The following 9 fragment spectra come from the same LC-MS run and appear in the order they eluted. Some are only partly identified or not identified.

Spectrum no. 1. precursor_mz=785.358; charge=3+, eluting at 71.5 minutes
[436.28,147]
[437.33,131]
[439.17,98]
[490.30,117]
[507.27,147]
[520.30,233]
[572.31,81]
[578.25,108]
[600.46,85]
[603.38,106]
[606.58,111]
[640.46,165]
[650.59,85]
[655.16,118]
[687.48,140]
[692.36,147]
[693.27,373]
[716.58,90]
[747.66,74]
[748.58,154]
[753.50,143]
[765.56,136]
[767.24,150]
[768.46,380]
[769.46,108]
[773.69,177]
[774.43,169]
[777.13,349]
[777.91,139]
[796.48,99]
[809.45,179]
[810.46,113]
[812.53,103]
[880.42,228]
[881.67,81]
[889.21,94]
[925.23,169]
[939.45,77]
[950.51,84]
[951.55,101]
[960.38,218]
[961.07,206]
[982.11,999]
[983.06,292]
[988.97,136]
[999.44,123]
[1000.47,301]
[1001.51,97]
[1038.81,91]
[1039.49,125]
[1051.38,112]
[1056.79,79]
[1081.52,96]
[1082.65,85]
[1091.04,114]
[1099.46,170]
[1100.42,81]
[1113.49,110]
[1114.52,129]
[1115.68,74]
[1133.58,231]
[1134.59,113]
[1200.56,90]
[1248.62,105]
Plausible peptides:
  DYNPNQKPVSLC[+57.0215]EGC[+71.0371]AAGGFR (confidence 40%)
Assignments: y4 at 436.28 | b4 or y5-NH3 at 490.30 | y5 at 507.27 | b10++ at 572.31 | y6 at 578.25 | y11++ at 606.58 | b13++ at 773.69 | y8 at 809.45 | y8 M+1 at 810.46 | b15++ at 889.21 | b8-H2O at 939.45 | y19++ at 1038.81 | b9-NH3 at 1039.49 | b9 at 1056.79

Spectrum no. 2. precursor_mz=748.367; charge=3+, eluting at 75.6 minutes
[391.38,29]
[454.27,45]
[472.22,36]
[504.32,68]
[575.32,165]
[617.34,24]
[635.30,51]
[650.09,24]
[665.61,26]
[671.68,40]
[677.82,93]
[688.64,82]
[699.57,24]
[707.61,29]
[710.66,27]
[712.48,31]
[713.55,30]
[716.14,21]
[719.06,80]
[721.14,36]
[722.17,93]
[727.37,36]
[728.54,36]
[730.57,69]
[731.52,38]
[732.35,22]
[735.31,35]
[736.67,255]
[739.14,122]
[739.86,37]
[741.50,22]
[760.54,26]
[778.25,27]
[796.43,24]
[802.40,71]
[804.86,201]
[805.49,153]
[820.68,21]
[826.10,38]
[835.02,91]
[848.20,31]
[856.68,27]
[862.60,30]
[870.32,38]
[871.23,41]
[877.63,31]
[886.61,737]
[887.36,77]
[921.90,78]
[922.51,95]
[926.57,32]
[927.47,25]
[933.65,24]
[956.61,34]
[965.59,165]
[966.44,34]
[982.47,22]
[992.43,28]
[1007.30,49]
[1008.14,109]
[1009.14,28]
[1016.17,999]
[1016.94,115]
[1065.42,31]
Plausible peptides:
  IVTSAYN[+0.9840]GGKGNDYNLAIESR (confidence 75%)
  IVTSAYNGGKGN[+0.9840]DYNLAIESR (confidence 10%)
Assignments, taking the likeliest candidate: b5 at 472.22 | y4 at 504.32 | y5 at 575.32 | b6 at 635.30 | y19+++ at 677.82 | y6 at 688.64 | y7 at 802.40 | y15++ at 804.86 | b16++ at 835.02 | y16++ at 886.61 | y8 or y18++ at 965.59 | b10 at 992.43 | y19++ at 1016.17

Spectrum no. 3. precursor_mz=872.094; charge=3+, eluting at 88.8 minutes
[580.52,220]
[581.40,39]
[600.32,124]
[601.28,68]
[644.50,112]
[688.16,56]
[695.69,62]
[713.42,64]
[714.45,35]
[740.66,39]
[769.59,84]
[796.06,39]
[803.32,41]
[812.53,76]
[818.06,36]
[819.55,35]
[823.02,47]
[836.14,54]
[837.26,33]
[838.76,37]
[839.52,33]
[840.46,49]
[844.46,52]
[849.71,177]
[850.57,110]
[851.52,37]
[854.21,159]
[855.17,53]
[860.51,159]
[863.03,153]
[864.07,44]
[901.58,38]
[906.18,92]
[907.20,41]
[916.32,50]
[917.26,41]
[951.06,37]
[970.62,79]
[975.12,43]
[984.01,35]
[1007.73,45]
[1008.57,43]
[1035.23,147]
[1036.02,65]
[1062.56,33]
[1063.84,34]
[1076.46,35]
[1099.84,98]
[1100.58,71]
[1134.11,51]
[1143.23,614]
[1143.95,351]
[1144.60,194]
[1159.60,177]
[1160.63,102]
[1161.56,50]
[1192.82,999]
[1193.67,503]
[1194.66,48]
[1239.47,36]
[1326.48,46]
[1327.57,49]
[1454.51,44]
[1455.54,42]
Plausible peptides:
  TQVSEEEIC[+57.0215]YSKPSYVIPENLK at M+1 (confidence 99%)
PTMs: carbamidomethylation on C9; Cleavages seen: 15 of 21; Order taken from the database: T1-Q2, S14-Y15, P18-K22
Assignments: y10++ at 580.52 | y5 at 600.32 | y11++ at 644.50 | y6 at 713.42 | y6 M+1 at 714.45 | y13++ at 769.59 | b7 at 803.32 | y7 at 812.53 | y14++ at 849.71 | b15++ at 901.58 | y15++ at 906.18 | b8 at 916.32 | b16++ at 951.06 | y16++ at 970.62 | y17++ at 1035.23 | y9 at 1062.56 | b9 at 1076.46 | y18++ at 1099.84 | y19++ at 1143.23 | y10 at 1159.60 | y10 M+1 at 1160.63 | y20++ at 1192.82 | b10 at 1239.47 | b11 at 1326.48 | b12 at 1454.51 | b12 M+1 at 1455.54

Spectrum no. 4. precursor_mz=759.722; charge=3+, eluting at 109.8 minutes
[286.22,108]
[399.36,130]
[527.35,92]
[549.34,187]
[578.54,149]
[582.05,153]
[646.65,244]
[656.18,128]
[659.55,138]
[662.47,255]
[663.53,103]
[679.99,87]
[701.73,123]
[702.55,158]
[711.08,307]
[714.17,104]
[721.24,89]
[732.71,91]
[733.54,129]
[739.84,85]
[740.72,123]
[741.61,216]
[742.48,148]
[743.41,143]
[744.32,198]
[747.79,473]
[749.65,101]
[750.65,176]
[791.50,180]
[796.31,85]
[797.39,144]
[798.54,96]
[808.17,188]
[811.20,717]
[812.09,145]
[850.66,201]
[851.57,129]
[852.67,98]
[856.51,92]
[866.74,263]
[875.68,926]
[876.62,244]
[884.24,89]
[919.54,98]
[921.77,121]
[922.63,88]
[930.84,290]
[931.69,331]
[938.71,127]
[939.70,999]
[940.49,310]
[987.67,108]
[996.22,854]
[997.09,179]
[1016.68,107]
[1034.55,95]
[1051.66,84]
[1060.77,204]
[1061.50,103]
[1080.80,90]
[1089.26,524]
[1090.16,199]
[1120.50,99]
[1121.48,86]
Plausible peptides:
  VGELQESLEEKDQEINFLR at M+1 (confidence 99%)
PTMs: none; Cleavages seen: 15 of 18; Order taken from the database: S7-L8, F17-R19
Assignments: b3 at 286.22 | b4 at 399.36 | b5 at 527.35 | y4 at 549.34 | y9++ at 582.05 | y10++ at 646.65 | b6 at 656.18 | y5 at 662.47 | y5 M+1 at 663.53 | y11++ at 711.08 | y6 at 791.50 | b14++ at 808.17 | y13++ at 811.20 | b8 at 856.51 | y14++ at 875.68 | y7 at 919.54 | b16++ at 921.77 | y15++ at 939.70 | y16++ at 996.22 | y8 at 1034.55 | b18++ or y17-H2O++ at 1051.66 | y17++ at 1060.77 | y18++ at 1089.26

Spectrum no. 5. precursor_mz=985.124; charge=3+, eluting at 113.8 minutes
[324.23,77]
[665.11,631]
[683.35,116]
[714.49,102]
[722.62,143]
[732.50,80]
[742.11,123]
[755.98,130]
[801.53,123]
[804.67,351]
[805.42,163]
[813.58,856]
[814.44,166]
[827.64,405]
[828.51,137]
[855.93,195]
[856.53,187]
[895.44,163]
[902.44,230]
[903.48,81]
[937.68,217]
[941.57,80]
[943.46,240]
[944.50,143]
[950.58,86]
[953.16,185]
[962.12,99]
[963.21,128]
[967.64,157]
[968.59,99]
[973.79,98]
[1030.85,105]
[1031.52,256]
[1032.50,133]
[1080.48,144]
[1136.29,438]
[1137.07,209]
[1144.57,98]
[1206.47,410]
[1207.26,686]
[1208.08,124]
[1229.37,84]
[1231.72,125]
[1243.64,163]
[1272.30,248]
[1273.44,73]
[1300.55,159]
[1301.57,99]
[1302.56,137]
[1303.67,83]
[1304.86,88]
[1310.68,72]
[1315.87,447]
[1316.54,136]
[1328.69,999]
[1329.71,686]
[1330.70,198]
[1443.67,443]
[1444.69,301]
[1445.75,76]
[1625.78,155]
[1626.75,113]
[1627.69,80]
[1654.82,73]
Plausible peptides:
  C[+57.0215]YSSGKPN[+0.9840]GQYGPIDPSLETSYGFLSK (confidence 95%)
PTMs: carbamidomethylation on C1 and deamidation on N8; Cleavages seen: 15 of 26; Order taken from the database: C1-Y2, S4-K6, P7-N8, G9-Q10, P13-I14, Y22-K27
Assignments: b2 at 324.23 | y12++ at 665.11 | b6 at 683.35 | y6 at 714.49 | y13++ at 722.62 | b14++ at 755.98 | y7 at 801.53 | b15++ at 813.58 | y15++ at 827.64 | y16++ at 855.93 | b8 at 895.44 | y8 at 902.44 | y8 M+1 at 903.48 | y17++ at 937.68 | b18-H2O++ at 953.16 | b18++ at 962.12 | y9 at 1031.52 | y9 M+1 at 1032.50 | b10 at 1080.48 | y21++ at 1136.29 | y10 at 1144.57 | y11 at 1231.72 | b11 at 1243.64 | y24++ at 1272.30 | b12 at 1300.55 | b12 M+1 at 1301.57 | y12-H2O at 1310.68 | y25++ at 1315.87 | y12 at 1328.69 | y12 M+1 at 1329.71 | y13 at 1443.67 | y13 M+1 at 1444.69 | b15 at 1625.78 | b15 M+1 at 1626.75

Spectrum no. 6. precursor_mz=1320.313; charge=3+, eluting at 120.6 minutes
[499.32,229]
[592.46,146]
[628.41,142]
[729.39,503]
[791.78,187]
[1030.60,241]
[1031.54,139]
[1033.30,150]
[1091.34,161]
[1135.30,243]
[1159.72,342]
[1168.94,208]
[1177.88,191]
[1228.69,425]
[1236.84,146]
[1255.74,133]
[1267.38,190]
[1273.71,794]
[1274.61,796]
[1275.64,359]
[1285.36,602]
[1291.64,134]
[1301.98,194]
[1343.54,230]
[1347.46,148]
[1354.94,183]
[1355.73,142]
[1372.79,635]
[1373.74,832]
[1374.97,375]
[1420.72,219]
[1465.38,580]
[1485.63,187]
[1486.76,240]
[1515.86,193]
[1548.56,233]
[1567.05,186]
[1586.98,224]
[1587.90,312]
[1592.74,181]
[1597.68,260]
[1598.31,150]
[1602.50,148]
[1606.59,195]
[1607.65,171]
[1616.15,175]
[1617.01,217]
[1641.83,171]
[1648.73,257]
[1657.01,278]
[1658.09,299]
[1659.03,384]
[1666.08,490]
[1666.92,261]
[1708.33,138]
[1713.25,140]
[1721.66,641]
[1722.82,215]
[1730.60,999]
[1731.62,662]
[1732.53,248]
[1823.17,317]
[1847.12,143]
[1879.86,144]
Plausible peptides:
  EKPDATPTPSVESVASEASSAASTATLVN[+0.9840]ETTVTEPSPAK (confidence 45%)
  EKPDATPTPSVESVASEASSAASTATLVNETTVTEPSPAK at M+1 (confidence 10%)
Assignments, taking the likeliest candidate: y5 at 499.32 | y6 at 628.41 | y7 at 729.39 | y10 at 1030.60 | y10 M+1 at 1031.54 | y11 at 1159.72 | b25-H2O++ at 1177.88 | y12 at 1274.61 | y12 M+1 at 1275.64 | b28++ at 1343.54 | y13 at 1373.74 | b14-H2O at 1420.72 | b30++ at 1465.38 | y14 at 1486.76 | b31++ at 1515.86 | y15 at 1587.90 | b33++ at 1616.15 | y16-NH3 at 1641.83 | y16 at 1659.03 | b34++ at 1666.08 | b35++ at 1730.60 | b37++ at 1823.17 | y18 at 1847.12

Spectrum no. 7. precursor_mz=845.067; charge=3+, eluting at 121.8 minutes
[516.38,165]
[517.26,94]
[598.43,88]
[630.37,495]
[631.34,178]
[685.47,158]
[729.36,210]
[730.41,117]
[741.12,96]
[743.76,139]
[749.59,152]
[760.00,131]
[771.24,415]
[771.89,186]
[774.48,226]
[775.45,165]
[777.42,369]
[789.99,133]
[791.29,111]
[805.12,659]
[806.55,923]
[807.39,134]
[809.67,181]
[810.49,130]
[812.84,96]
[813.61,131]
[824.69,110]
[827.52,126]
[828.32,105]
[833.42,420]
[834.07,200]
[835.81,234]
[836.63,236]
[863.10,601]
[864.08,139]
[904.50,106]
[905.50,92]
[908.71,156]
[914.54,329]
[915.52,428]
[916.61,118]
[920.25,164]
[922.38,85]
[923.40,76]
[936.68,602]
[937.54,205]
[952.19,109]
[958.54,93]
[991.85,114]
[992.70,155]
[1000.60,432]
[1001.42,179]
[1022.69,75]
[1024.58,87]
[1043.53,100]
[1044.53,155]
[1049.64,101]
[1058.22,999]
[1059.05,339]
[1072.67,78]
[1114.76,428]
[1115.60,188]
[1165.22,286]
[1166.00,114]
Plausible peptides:
  GFTLDQFINQC[+71.0371]YGNTEDVGKGR (confidence 85%)
PTMs: propionamide on C11; Cleavages seen: 12 of 21; Order taken from the database: G1-F2, Y12-E16, V18-R22
Assignments: y5 at 516.38 | y11++ at 598.43 | y12++ at 685.47 | y13++ at 749.59 | y20+++ at 777.42 | b7-H2O at 791.29 | y14++ at 806.55 | y15++ at 863.10 | b8-H2O at 904.50 | b8 at 922.38 | y16++ at 936.68 | b16++ at 952.19 | y17++ at 1000.60 | y18++ at 1058.22 | y19++ at 1114.76 | y20++ at 1165.22

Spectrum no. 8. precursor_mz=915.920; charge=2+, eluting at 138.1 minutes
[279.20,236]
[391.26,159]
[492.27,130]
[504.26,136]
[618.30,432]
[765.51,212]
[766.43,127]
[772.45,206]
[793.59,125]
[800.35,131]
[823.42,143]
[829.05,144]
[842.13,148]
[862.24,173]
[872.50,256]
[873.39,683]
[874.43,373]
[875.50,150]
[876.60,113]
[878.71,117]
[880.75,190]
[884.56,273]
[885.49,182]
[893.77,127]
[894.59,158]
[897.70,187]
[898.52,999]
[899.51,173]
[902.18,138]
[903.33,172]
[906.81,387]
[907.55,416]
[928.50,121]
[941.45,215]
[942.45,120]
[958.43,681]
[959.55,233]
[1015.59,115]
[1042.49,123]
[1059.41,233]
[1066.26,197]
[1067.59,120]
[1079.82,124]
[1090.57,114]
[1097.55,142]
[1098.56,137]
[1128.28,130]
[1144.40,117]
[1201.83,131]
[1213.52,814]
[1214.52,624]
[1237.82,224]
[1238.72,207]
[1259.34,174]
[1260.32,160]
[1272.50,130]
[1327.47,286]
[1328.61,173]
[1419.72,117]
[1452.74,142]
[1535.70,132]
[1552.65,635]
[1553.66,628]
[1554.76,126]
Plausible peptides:
  NIFENPGWTTQYTPY (confidence 80%)
Assignments: y2 at 279.20 | b4 at 504.26 | b5 at 618.30 | y6 or b7 at 772.45 | y7 at 873.39 | y7 M+1 at 874.43 | p-H2O++ at 906.81 | b8-NH3 at 941.45 | b8-NH3 M+1 at 942.45 | b8 at 958.43 | b8 M+1 at 959.55 | b9-NH3 or y8-NH3 at 1042.49 | y8 or b9 at 1059.41 | y10 at 1213.52 | y10 M+1 at 1214.52 | y11 at 1327.47 | y11 M+1 at 1328.61 | b13-NH3 at 1535.70 | b13 at 1552.65 | b13 M+1 at 1553.66

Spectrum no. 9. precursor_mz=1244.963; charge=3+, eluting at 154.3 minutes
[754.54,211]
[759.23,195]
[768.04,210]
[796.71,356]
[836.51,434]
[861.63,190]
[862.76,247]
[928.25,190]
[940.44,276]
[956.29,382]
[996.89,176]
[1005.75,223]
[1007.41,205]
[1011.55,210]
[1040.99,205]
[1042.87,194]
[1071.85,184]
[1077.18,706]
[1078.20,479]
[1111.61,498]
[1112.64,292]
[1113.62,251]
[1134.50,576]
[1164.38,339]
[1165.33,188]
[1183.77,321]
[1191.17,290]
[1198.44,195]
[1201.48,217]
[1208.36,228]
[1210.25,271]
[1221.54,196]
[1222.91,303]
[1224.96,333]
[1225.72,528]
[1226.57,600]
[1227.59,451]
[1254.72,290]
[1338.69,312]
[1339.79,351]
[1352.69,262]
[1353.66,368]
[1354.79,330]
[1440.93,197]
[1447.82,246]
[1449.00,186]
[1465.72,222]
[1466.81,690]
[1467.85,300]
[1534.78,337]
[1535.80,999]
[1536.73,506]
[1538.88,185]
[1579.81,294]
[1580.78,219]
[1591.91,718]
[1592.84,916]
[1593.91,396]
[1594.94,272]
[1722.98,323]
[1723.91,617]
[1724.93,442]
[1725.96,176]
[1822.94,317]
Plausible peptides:
  ELPDEDKIELAVINPAYVMGPVIN[+0.9840]GSMSTSSEVVK (confidence 35%)
  ELPDEDKIELAVINPAYVMGPVINGSMSTSSEVVK at M+1 (confidence 25%)
  ELPDEDKIELAVIN[+0.9840]PAYVMGPVINGSMSTSSEVVK (confidence 25%)
Assignments, taking the likeliest candidate: y8 at 836.51 | y17++ at 862.76 | b8 at 940.44 | b17++ at 956.29 | b18++ at 1005.75 | y11 at 1111.61 | y11 M+1 at 1112.64 | y22++ at 1134.50 | y33+++ at 1164.38 | y23++ at 1191.17 | y12 at 1226.57 | y12 M+1 at 1227.59 | y13 at 1339.79 | b12 at 1352.69 | b13-H2O at 1447.82 | b13-H2O M+1 at 1449.00 | b13 at 1465.72 | y15 at 1535.80 | y15 M+1 at 1536.73 | b14 at 1579.81 | b14 M+1 at 1580.78 | y16 at 1592.84 | y16 M+1 at 1593.91 | y17 at 1723.91 | y17 M+1 at 1724.93 | y18 at 1822.94

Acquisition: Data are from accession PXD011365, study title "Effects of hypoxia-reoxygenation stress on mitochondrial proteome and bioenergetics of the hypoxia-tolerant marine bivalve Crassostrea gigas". The sample material stems from Magallana gigas. Experimental condition: material: gill mitochondria; extract: phosphoprotein-enriched mitochondrial proteins. Proteins were cut into peptides with trypsin. Fragmentation by CID. Expect fragment mass errors of up to 0.5 m/z.